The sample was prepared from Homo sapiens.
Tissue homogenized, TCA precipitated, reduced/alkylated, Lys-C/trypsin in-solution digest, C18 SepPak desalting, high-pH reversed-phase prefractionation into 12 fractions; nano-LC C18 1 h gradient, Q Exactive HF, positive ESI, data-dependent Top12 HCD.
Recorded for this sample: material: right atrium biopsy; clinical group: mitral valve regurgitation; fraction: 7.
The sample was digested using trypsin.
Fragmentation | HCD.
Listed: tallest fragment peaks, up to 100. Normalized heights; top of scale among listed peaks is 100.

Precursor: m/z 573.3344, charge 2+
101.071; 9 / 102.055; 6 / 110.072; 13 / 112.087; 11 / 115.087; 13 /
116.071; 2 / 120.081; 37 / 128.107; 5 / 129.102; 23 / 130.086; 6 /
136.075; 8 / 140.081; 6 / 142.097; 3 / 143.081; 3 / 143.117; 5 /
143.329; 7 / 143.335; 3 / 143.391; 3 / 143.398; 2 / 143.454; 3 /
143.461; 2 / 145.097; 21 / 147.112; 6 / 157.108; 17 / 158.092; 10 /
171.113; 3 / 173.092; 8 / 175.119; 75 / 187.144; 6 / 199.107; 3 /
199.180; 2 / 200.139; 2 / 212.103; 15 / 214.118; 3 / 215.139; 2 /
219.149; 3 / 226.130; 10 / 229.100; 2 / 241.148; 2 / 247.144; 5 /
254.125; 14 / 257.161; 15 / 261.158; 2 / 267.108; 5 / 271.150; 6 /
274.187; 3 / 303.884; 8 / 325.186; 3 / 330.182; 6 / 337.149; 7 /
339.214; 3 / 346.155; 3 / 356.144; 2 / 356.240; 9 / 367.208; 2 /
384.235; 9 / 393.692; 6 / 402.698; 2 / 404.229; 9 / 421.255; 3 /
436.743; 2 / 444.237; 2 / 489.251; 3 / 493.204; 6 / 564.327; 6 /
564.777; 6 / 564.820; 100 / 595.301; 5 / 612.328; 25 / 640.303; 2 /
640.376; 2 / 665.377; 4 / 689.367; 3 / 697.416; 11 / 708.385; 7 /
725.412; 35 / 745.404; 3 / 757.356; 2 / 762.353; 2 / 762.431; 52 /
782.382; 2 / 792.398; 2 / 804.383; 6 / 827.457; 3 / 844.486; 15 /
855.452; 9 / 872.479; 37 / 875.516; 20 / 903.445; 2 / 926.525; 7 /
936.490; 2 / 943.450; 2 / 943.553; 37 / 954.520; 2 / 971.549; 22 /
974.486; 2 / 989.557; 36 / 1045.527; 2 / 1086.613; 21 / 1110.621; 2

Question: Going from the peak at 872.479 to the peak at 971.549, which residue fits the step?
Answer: It works out to 99.070, which fits valine (V) (residue mass 99.068).

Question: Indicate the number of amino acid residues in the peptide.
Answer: The peptide is 9 residues long.

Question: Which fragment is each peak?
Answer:
* 112.09 = imm(R-17)
* 120.08 = imm(F)
* 157.11 = y1-18
* 158.09 = y1-17
* 175.12 = y1
* 219.15 = internal FV-28
* 229.10 = internal PM
* 241.15 = b4^2
* 247.14 = internal FV
* 254.13 = b2-17
* 257.16 = y2-17
* 261.16 = internal LF
* 271.15 = b2
* 274.19 = y2
* 325.19 = internal NIP
* 356.24 = a3
* 367.21 = b3-17
* 384.24 = b3
* 404.23 = y3-17
* 421.26 = y3
* 436.74 = b7^2
* 489.25 = internal PMLF
* 564.33 = precursor-18^2
* 564.82 = precursor-17^2
* 595.30 = b5-17
* 612.33 = b5
* 665.38 = y5
* 697.42 = a6
* 708.39 = b6-17
* 725.41 = b6
* 745.40 = y6-17
* 762.43 = y6
* 844.49 = a7
* 855.45 = b7-17
* 872.48 = b7
* 875.52 = y7
* 943.55 = a8
* 954.52 = b8-17
* 971.55 = b8
* 989.56 = y8

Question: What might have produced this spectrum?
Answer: RNIPMLFVR
Confidence in the match: 0.99

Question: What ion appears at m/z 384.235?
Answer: The signal at m/z 384.235 corresponds to b3, namely the first 3 residues (RNI), charge 1+.

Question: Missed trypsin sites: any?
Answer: No cut occurred after R1, so the count is 1.

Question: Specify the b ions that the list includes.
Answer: b2, b3, b4, b5, b6, b7 and b8.